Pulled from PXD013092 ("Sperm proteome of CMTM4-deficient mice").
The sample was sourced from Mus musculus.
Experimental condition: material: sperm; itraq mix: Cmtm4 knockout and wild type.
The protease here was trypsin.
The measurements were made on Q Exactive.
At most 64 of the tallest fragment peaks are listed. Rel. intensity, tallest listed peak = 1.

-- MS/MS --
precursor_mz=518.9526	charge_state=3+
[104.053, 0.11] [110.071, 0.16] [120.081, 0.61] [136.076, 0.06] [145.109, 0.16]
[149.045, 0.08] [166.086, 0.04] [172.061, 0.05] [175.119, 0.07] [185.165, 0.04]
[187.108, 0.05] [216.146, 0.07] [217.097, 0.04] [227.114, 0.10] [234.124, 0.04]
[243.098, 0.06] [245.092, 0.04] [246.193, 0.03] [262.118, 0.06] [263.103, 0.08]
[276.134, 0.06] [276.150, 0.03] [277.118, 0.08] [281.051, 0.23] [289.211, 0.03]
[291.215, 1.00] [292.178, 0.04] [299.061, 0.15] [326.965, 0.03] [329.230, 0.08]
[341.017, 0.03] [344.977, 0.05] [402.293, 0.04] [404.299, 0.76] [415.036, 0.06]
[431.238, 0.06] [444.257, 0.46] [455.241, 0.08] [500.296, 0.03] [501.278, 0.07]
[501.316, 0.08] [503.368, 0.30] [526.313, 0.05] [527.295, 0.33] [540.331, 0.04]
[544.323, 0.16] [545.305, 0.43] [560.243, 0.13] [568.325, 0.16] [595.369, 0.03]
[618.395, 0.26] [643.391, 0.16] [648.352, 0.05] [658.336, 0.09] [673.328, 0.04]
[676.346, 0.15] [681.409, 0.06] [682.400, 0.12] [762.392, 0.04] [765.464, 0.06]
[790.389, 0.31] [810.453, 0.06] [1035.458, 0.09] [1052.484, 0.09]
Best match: [iTRAQ4plex]-ALDTMNFDVIK[iTRAQ4plex]
Conf.: 0.99
Modifications: an iTRAQ 4-plex tag on the N-terminus and an iTRAQ 4-plex tag on K11 | Bond coverage: 10 of 10 | Observed mass: 1553.836 Da
What each peak is:
- immonium M, 104.053
- immonium F, 120.081
- tag ion, 145.109
- b1, 216.146
- int(NF-CO), 234.124
- int(NF), 262.118
- int(FD), 263.103
- y1, 291.215
- b2, 329.230
- y2, 404.299
- b3, 444.257
- y3, 503.368
- b4-H2O, 527.295
- b4, 545.305
- y4, 618.395
- a5, 648.352
- b5-H2O, 658.336
- b5, 676.346
- a6, 762.392
- y5, 765.464
- b6, 790.389
- b8-NH3, 1035.458
- b8, 1052.484